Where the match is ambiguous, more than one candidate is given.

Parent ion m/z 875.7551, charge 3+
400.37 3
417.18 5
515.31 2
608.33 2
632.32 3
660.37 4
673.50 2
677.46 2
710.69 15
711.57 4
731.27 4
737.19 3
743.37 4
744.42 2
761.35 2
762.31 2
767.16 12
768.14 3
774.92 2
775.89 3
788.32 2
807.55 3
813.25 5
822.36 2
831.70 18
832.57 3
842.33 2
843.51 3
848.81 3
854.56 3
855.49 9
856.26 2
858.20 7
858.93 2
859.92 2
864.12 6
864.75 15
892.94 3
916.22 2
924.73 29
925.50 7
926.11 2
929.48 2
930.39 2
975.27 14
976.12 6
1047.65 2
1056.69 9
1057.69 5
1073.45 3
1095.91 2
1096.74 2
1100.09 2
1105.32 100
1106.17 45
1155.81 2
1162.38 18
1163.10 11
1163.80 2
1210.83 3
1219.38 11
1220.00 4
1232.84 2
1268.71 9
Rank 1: TSNNPYTWEIGM[+15.9949]GELKDIANVEK
Chance of being right: 99%
Mods: oxidation on M12
Elemental formula: C114H177N29O40S
Error: +0.2 ppm
Share of listed intensity explained: 53%
Backbone bonds with an ion: 12 of 22
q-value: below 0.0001
Precursor neutral mass: 2624.243 Da
Assignments:
417.18 → b(4)
608.33 → y(11)++
632.32 → b(11)++
710.69 → y(13)++
761.35 → b(7)-NH3
767.16 → y(14)++
831.70 → y(15)++
855.49 → b(15)++
924.73 → y(16)++
975.27 → y(17)++
1056.69 → y(18)++
1105.32 → y(19)++
1162.38 → y(20)++
1219.38 → y(21)++

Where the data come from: Species in the dataset: Bathymodiolus thermophilus and Bathymodiolus azoricus. Experimental condition: material: gill tissue. The protein sample was treated with trypsin for digestion. MS2 resolution: low (0.5 m/z tolerance).